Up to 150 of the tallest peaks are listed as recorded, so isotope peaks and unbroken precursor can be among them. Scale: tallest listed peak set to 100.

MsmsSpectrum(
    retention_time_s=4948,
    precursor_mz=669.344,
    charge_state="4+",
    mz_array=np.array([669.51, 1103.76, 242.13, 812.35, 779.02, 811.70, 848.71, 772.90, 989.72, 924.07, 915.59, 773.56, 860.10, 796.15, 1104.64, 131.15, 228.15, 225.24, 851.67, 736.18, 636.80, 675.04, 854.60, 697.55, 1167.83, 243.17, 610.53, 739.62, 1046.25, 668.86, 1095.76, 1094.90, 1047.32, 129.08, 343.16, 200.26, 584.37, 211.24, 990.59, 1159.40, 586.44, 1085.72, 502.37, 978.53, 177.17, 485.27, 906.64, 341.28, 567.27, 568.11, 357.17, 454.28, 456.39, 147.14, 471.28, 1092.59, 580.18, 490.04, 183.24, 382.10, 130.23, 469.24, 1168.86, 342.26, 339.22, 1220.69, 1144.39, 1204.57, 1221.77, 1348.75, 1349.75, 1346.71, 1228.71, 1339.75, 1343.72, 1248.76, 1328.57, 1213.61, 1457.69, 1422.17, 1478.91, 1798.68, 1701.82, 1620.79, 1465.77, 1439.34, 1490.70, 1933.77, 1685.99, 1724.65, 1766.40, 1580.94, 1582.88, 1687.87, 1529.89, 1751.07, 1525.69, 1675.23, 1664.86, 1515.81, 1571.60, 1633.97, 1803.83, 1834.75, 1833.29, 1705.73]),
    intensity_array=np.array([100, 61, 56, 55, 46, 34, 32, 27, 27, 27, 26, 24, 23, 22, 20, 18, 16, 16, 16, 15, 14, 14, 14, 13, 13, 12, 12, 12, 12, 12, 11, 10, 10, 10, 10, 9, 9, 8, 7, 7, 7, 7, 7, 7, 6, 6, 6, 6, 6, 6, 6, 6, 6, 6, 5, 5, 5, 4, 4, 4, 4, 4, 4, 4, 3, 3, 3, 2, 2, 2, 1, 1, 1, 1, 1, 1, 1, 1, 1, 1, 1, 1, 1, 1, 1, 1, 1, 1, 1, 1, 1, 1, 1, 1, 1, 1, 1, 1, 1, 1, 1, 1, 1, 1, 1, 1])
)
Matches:
1) IQVQDLMQQLEKQNSEMEQKVK: almost certain
Modifications: none
Theoretical neutral mass: 2673.3466 Da
Intensity explained: 54%
Bond coverage: 17 of 21
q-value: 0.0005
Protein: Golgin subfamily A member 4 (GOLGA4, Q13439)
Protein's organism: Homo sapiens
Precursor neutral mass: 2673.347 Da
Interpreted peaks: y18++ 1103.76; b2 242.13; y19+++ 779.02; y20+++ 811.70; b14++ or y21-H2O+++ 848.71; y16++ 989.72; y15++ 924.07; y14++ 860.10; y13++ 796.15; y2-H2O 228.15; b2-NH3 225.24; y18+++ 736.18; y11++ 675.04; y21+++ 854.60; b6 697.55; y19++ 1167.83; y15-H2O+++ or y10++ 610.53; y12++ 739.62; y17++ 1046.25; y18-H2O++ or y18-NH3++ 1094.90; y1-H2O 129.08; b5 584.37; y4 502.37; y8 978.53; y4-NH3 485.27; b3 341.28; b5-NH3 567.27; y3-NH3 357.17; y1 147.14; y9 1092.59; y8++ 490.04; y6++ 382.10; b4 469.24; y10 1220.69; y10 isotope 1221.77; y11 1348.75; y11 isotope 1349.75

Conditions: Sample: Homo sapiens. Conditions of this sample: strain: MDA-MB-231; material: cell lysate; treatment: plated on fibrillar type I collagen; time: 90 min on collagen; extract: anti-GFP immunoprecipitation (GFP-Trap), on-bead digest. Proteolysis was carried out with trypsin. Mass spectrometer: Orbitrap Fusion. Fragmentation method: HCD. Fragment tolerance: 0.5 m/z.